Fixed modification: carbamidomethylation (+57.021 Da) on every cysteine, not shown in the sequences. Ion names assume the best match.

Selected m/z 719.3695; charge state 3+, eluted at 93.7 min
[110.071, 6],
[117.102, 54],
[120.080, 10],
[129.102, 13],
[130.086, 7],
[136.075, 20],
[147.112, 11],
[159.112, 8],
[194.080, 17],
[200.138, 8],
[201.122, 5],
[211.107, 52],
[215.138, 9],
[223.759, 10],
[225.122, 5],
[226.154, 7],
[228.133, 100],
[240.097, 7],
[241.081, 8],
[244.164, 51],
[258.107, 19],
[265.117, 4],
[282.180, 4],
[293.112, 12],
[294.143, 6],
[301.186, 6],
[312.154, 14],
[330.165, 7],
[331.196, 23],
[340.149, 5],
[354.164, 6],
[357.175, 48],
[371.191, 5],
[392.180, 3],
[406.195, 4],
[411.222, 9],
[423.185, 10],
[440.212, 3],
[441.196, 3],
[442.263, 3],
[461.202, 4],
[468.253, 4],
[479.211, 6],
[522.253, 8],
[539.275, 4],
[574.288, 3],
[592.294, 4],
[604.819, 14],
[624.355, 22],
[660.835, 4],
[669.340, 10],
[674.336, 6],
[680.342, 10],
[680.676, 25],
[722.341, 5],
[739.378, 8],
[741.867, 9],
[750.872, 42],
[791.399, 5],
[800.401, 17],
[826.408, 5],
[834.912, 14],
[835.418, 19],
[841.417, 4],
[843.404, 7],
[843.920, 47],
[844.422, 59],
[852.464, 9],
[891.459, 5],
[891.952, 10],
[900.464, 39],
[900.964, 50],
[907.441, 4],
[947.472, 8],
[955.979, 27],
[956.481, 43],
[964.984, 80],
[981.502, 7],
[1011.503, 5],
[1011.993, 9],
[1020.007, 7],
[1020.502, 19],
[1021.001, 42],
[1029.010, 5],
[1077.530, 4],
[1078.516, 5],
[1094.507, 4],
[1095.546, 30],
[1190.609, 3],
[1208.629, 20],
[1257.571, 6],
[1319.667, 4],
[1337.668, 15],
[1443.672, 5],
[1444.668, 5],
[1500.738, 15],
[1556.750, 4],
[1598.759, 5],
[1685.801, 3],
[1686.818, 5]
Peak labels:
- y(1), 147.112
- y(2), 244.164
- y(3), 331.196
- y(4), 468.253
- y(5), 624.355
- y(6), 739.378
- y(7), 852.464
- y(8), 981.502
- y(9), 1095.546
- y(10), 1208.629
- y(10)^2+, 604.819
- y(11), 1337.668
- y(11)^2+, 669.340
- y(12), 1500.738
- y(12)^2+, 750.872
- y(13)^2+, 800.401
- y(14), 1686.818
- y(14)^2+, 843.920
- y(15)^2+, 900.464
- y(16)^2+, 964.984
- y(17)^2+, 1029.010
- b(2), 228.133
- b(3), 357.175
- y(1)-H2O, 129.102
- y(1)-NH3, 130.086
- y(2)-H2O, 226.154
- y(9)-H2O, 1077.530
- y(9)-NH3, 1078.516
- y(10)-H2O, 1190.609
- y(11)-H2O, 1319.667
- y(12)-H2O^2+, 741.867
- y(13)-H2O^2+, 791.399
- y(14)-H2O^2+, 834.912
- y(15)-H2O^2+, 891.459
- y(15)-NH3^2+, 891.952
- y(16)-H2O^2+, 955.979
- y(17)-H2O^2+, 1020.007
- y(17)-NH3^2+, 1020.502
- b(2)-NH3, 211.107
- b(3)-NH3, 340.149
- b(5)-H2O, 539.275
- a(2), 200.138
- internal LS, 201.122
- internal QE-H2O, 240.097
- internal QE, 258.107
- internal YE-CO, 265.117
- internal YE, 293.112
- internal ELS-H2O, 312.154
- internal ELS, 330.165
- internal QEL, 371.191
- internal VYE, 392.180
- internal YEI, 406.195
- internal SVYE, 479.211
- imm(H), 110.071
- imm(Y), 136.075
- y(14)-H2O^2+ M+1, 835.418
- y(14)^2+ M+1, 844.422
- y(15)^2+ M+1, 900.964
- y(16)-H2O^2+ M+1, 956.481
- y(17)-NH3^2+ M+1, 1021.001
Hits:
1) VQELSVYEINELDRHSPK (confidence 99%)
Modified residues: none; Elemental formula: C94H150N26O32; Bond coverage: 17 of 17; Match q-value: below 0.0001; Neutral mass: 2155.087 Da; Stretches of unproven order: none

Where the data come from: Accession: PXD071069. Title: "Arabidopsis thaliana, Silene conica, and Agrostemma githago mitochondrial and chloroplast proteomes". Sample details: organism: Arabidopsis thaliana; strain: Col-0; material: purified chloroplasts from rosette leaves; time: about 9 weeks after sowing; medium: potting mix, short day (10 h light); extract: PreOmics iST lysis, S-trap tryptic digest. For digestion, trypsin was used. For these measurements the instrument was Q Exactive HF and fragmentation was done by HCD.